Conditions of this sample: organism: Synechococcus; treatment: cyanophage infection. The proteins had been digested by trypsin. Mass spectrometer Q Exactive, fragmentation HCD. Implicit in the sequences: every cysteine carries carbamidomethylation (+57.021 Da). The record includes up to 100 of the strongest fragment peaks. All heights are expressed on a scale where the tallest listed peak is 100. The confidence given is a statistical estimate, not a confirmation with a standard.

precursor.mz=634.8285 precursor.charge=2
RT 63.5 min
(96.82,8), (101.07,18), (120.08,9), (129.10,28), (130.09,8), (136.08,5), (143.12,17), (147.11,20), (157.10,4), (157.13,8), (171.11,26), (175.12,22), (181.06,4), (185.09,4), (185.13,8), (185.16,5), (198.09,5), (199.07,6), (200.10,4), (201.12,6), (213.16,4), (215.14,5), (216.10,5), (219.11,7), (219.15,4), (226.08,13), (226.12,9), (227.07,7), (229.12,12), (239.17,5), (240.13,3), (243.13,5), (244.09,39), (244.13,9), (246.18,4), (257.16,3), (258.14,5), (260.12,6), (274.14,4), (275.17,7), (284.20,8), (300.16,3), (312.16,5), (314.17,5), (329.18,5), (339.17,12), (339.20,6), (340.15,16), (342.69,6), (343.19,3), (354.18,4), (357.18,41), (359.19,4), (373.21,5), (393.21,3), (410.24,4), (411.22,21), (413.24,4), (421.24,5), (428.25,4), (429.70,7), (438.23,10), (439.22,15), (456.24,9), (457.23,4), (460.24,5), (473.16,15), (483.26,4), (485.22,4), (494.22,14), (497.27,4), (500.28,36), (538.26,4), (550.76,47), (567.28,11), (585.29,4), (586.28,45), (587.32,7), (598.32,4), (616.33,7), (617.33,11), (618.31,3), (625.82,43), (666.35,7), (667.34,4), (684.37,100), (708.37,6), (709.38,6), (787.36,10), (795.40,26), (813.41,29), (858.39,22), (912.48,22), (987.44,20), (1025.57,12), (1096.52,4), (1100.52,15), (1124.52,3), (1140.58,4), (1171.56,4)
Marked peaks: 147.11 (y1 +K), 275.17 (y2 +Q), 500.28 (y4 +PQ), 587.32 (y5 +S), 684.37 (y6 +P), 342.69 (y6 2+), 813.41 (y7 +E), 912.48 (y8 +V), 244.09 (b2 +QD), 357.18 (b3 +L), 456.24 (b4 +V), 585.29 (b5 +E), 129.10 (y1-H2O), 130.09 (y1-NH3), 257.16 (y2-H2O), 258.14 (y2-NH3), 483.26 (y4-NH3), 666.35 (y6-H2O), 667.34 (y6-NH3), 795.40 (y7-H2O), 226.08 (b2-H2O), 227.07 (b2-NH3), 339.17 (b3-H2O), 340.15 (b3-NH3), 438.23 (b4-H2O), 439.22 (b4-NH3), 567.28 (b5-H2O), 101.07 (a1), 216.10 (a2), 329.18 (a3), 428.25 (a4), 625.82 (parent-H2O 2+), 157.10 (internal-PS-CO), 185.09 (internal-PS), 185.16 (internal-LV-CO), 201.12 (internal-DL-CO), 213.16 (internal-LV), 226.12 (internal-PQ), 229.12 (internal-DL), 354.18 (internal-PQQ), 538.26 (internal-PSPQQ)
Call: QDLVEPSPQQK (very strong)
PTMs: none; Mass error: +1.3 ppm; Intensity explained: 54%; Bond coverage: 8 of 10; Neutral mass: 1267.642 Da; Order not fixed by the main ion series: Q1-D2, P8-Q9